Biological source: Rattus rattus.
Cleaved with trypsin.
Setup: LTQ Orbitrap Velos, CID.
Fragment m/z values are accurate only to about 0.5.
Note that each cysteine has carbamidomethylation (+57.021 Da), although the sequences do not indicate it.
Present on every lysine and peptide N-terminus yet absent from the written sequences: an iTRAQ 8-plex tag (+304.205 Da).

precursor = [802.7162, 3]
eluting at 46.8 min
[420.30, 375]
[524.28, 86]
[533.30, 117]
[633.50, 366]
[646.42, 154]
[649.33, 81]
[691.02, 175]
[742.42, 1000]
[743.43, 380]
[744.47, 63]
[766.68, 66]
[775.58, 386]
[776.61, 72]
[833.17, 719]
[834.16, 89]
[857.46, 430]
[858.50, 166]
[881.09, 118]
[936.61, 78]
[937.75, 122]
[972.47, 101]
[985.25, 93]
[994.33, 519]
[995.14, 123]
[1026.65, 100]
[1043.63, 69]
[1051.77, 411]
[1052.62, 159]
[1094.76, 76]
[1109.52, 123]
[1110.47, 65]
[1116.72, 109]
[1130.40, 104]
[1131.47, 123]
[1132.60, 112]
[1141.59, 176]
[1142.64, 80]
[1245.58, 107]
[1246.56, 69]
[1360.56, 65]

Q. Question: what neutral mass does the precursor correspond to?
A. Mass (neutral) 2405.127 Da, computed as (m/z − 1.00728) × 3.

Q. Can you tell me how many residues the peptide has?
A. Number of residues: 16.

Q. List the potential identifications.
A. {"DLLHNEDRHDDYFQER": "99%"}

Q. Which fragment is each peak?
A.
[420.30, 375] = b1
[524.28, 86] = unknown
[533.30, 117] = b2
[633.50, 366] = y9^2+
[646.42, 154] = b3
[649.33, 81] = b8^2+
[691.02, 175] = y10^2+
[742.42, 1000] = y5
[743.43, 380] = y5 M+1
[744.47, 63] = unknown
[766.68, 66] = b10-18^2+
[775.58, 386] = b10^2+
[776.61, 72] = unknown
[833.17, 719] = b11^2+
[834.16, 89] = unknown
[857.46, 430] = y6
[858.50, 166] = y6 M+1
[881.09, 118] = y13^2+
[936.61, 78] = unknown
[937.75, 122] = y14^2+
[972.47, 101] = y7
[985.25, 93] = unknown
[994.33, 519] = y15^2+
[995.14, 123] = unknown
[1026.65, 100] = b6
[1043.63, 69] = unknown
[1051.77, 411] = b14^2+
[1052.62, 159] = unknown
[1094.76, 76] = unknown
[1109.52, 123] = y8
[1110.47, 65] = y8 M+1
[1116.72, 109] = b15^2+
[1130.40, 104] = unknown
[1131.47, 123] = unknown
[1132.60, 112] = unknown
[1141.59, 176] = b7
[1142.64, 80] = b7 M+1
[1245.58, 107] = unknown
[1246.56, 69] = unknown
[1360.56, 65] = unknown

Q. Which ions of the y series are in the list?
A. y5, y6, y7, y8, y9, y10, y13, y14 and y15.

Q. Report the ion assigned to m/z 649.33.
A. The ion b8^2+ accounts for m/z 649.33: the first 8 residues (DLLHNEDR), charge 2+.